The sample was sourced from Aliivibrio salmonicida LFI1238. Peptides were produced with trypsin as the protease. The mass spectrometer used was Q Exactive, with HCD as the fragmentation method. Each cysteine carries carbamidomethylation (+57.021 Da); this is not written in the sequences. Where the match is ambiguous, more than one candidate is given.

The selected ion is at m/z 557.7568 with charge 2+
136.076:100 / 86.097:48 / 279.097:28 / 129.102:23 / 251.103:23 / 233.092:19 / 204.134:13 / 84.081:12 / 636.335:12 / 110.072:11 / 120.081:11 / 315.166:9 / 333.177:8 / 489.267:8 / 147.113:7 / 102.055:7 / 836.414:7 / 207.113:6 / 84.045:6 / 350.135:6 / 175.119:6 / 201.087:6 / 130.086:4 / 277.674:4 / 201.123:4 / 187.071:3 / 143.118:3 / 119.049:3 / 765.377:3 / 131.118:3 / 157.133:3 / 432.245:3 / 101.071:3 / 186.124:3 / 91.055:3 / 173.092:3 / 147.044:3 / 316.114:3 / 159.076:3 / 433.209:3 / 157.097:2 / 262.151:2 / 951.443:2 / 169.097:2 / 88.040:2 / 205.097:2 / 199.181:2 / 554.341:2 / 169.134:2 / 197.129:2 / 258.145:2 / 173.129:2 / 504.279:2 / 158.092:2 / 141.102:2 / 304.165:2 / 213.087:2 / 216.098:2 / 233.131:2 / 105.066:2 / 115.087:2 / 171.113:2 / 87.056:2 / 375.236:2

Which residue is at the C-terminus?
Lysine [K].

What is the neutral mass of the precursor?
Evaluating 2 × (m/z − 1.00728) gives 1113.499 Da.

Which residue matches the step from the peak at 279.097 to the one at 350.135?
For a gap of 71.038, the match is alanine (A), with residue mass 71.037.

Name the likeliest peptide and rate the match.
YDAEFGVEGK
Est. probability: 99%

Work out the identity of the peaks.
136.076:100 imm. Y / 86.097:48 n/a / 279.097:28 b2 / 129.102:23 y1-H2O / 251.103:23 a2 / 233.092:19 n/a / 204.134:13 y2 / 84.081:12 imm. K-NH3 / 636.335:12 y6 / 110.072:11 n/a / 120.081:11 imm. F / 315.166:9 y3-H2O / 333.177:8 y3 / 489.267:8 y5 / 147.113:7 y1 / 102.055:7 imm. E / 836.414:7 y8 / 207.113:6 n/a / 84.045:6 imm. E-H2O / 350.135:6 b3 / 175.119:6 n/a / 201.087:6 AE internal / 130.086:4 y1-NH3 / 277.674:4 n/a / 201.123:4 n/a / 187.071:3 DA internal / 143.118:3 n/a / 119.049:3 n/a / 765.377:3 y7 / 131.118:3 n/a / 157.133:3 n/a / 432.245:3 y4 / 101.071:3 n/a / 186.124:3 y2-H2O / 91.055:3 n/a / 173.092:3 AE-CO internal / 147.044:3 n/a / 316.114:3 DAE internal / 159.076:3 DA-CO internal / 433.209:3 EFGV internal / 157.097:2 GV internal / 262.151:2 n/a / 951.443:2 y9 / 169.097:2 n/a / 88.040:2 imm. D / 205.097:2 FG internal / 199.181:2 n/a / 554.341:2 n/a / 169.134:2 n/a / 197.129:2 n/a / 258.145:2 n/a / 173.129:2 n/a / 504.279:2 n/a / 158.092:2 n/a / 141.102:2 n/a / 304.165:2 FGV internal / 213.087:2 n/a / 216.098:2 n/a / 233.131:2 n/a / 105.066:2 n/a / 115.087:2 n/a / 171.113:2 n/a / 87.056:2 n/a / 375.236:2 n/a

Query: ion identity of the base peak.
Peak m/z 136.076 -> imm. Y: the immonium ion of tyrosine.

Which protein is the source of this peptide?
N-acetyl-D-glucosamine kinase (nagK, B6EKQ4), residues 50 to 59.

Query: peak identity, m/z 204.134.
The peak at m/z 204.134 is assigned to y2, which represents the last 2 residues (GK), charge 1+.